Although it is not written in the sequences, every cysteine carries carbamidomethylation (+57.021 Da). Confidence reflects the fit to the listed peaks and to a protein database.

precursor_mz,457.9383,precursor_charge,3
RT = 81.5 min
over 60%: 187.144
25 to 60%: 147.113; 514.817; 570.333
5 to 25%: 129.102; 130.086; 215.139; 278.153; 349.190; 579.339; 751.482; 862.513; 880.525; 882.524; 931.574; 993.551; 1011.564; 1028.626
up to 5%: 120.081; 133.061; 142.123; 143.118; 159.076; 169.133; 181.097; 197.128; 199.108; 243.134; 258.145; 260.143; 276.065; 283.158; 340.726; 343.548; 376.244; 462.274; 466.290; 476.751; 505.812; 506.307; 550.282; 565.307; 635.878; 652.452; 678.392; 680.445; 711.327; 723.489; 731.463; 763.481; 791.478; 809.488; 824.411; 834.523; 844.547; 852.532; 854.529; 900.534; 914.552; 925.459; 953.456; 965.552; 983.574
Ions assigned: [(129.102, "y_1-H2O"), (130.086, "y_1-NH3"), (147.113, "y_1"), (187.144, "a_2"), (197.128, "b_2-H2O"), (215.139, "b_2"), (243.134, "internal IE"), (260.143, "y_2-H2O"), (278.153, "y_2"), (343.548, "y_9+++"), (349.190, "y_3"), (462.274, "y_4"), (466.290, "y_8++"), (505.812, "y_9-H2O++"), (506.307, "y_9-NH3++"), (514.817, "y_9++"), (570.333, "y_10-H2O++"), (579.339, "y_10++"), (635.878, "y_11++"), (680.445, "internal PSLRIL"), (731.463, "y_6"), (844.547, "y_7"), (914.552, "y_8-NH3"), (931.574, "y_8"), (1028.626, "y_9")]
Call: TIEPSLRILAMK 99%
Formula: C61H110N16O17S; Calculated mass: 1370.7956 Da; Matched intensity: 71%; Protein match: Ubiquitin-ribosomal protein eL40 fusion protein (LOC113497311, A0A7E5VWF0); Residues: 77-88; Taxon: Trichoplusia ni

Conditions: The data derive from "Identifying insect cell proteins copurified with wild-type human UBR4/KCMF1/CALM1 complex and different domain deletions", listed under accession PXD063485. The sample comes from Trichoplusia ni. The sample: strain: High Five cells; material: purified recombinant human UBR4/KCMF1/CALM1 complex with copurified insect proteins; extract: HisTrap affinity and size-exclusion purification. For digestion, trypsin was used. Spectra were acquired by HCD fragmentation; the instrument was Orbitrap Exploris 480.